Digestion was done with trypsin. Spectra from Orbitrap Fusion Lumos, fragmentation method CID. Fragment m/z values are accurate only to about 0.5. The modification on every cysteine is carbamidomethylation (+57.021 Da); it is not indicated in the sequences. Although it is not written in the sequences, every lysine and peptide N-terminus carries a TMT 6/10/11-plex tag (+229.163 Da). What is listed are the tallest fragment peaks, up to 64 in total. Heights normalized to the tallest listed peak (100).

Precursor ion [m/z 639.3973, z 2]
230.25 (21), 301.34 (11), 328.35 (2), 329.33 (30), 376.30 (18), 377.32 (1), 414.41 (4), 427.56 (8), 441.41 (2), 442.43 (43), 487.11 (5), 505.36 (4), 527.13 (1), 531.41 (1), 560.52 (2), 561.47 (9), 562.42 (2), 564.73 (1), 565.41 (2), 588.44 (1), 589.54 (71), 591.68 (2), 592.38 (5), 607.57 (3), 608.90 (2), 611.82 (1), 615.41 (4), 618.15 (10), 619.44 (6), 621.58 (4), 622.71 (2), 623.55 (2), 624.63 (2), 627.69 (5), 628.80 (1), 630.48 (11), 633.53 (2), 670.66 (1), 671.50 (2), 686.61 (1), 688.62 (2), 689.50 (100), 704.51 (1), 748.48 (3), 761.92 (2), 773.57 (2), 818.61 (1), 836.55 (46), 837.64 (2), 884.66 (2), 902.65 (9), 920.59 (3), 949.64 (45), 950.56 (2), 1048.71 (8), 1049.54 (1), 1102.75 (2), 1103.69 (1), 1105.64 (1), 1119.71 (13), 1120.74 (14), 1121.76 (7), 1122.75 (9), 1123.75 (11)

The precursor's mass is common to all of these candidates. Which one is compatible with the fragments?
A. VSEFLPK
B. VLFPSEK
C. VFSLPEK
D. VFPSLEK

B.

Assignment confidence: 99%
Interpreted peaks:
y4: 689.50
b3: 589.54
y5: 836.55
y6: 949.64
b2: 442.43
b1: 329.33
y1: 376.30
a1: 301.34
p-H2O 2+: 630.48
b6: 902.65
a3: 561.47
y3: 592.38
a2: 414.41
y2: 505.36
y6 isotope: 950.56
y4-H2O: 671.50
y5 isotope: 837.64
b5: 773.57
y1 isotope: 377.32